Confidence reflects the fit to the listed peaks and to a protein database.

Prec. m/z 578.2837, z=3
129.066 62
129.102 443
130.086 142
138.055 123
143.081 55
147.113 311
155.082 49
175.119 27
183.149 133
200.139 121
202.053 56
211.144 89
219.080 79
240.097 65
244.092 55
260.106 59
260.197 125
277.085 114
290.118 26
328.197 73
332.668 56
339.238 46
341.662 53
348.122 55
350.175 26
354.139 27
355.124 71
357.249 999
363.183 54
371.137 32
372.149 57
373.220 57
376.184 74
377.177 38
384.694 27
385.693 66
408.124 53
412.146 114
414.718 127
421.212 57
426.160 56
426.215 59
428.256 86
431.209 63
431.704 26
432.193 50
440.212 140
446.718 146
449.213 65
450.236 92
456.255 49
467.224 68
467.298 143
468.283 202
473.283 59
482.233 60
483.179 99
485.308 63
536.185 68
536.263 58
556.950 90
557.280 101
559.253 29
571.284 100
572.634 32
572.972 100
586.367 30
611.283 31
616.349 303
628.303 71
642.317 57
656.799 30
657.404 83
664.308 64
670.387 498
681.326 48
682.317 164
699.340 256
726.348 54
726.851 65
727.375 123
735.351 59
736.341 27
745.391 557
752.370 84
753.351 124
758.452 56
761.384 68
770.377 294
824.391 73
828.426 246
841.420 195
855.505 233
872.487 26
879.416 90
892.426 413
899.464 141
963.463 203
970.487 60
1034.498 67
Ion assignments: 147.113 -> y1, 260.197 -> y2, 357.249 -> y3, 485.308 -> y4, 616.349 -> y5, 745.391 -> y6, 892.426 -> y7, 446.718 -> y7++, 963.463 -> y8, 482.233 -> y8++, 1034.498 -> y9, 200.139 -> b2, 328.197 -> b3, 456.255 -> b4, 571.284 -> b5, 628.303 -> b6, 699.340 -> b7, 350.175 -> b7++, 770.377 -> b8, 385.693 -> b8++, 841.420 -> b9, 421.212 -> b9++, 559.253 -> b11++, 129.102 -> y1-H2O, 130.086 -> y1-NH3, 339.238 -> y3-H2O, 467.298 -> y4-H2O, 468.283 -> y4-NH3, 727.375 -> y6-H2O, 828.426 -> y7-CH4SO, 414.718 -> y7-CH4SO++, 899.464 -> y8-CH4SO, 450.236 -> y8-CH4SO++, 611.283 -> b6-NH3, 681.326 -> b7-H2O, 682.317 -> b7-NH3, 341.662 -> b7-NH3++, 752.370 -> b8-H2O, 753.351 -> b8-NH3, 377.177 -> b8-NH3++, 824.391 -> b9-NH3, 556.950 -> precursor-CH4SO+++, 129.066 -> int GA, 143.081 -> int AA, 183.149 -> int PL-CO, 211.144 -> int PL, 219.080 -> int AM[Oxidation], 244.092 -> int QD, 260.106 -> int MQ, 277.085 -> int M[Oxidation]E, 290.118 -> int AAM[Oxidation], 348.122 -> int AM[Oxidation]E, 372.149 -> int QQD, 408.124 -> int M[Oxidation]EM, 536.185 -> int M[Oxidation]EMQ, 557.280 -> precursor-CH4SO+++ 13C
Assignment: AKQQDGAAAM[Oxidation]EMQPLK (99%)
Modified residues: oxidation on M10 | Formula: C71H121N21O25S2 | Theoretical neutral mass: 1731.8284 Da | Mass error: +0.5 ppm | Intensity explained: 71% | Bond coverage: 14 of 15 | Taxon: Homo sapiens | Measured neutral mass: 1731.829 Da

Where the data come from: The sample was prepared from Homo sapiens. The sample was digested using trypsin. Which fragmentation method? HCD.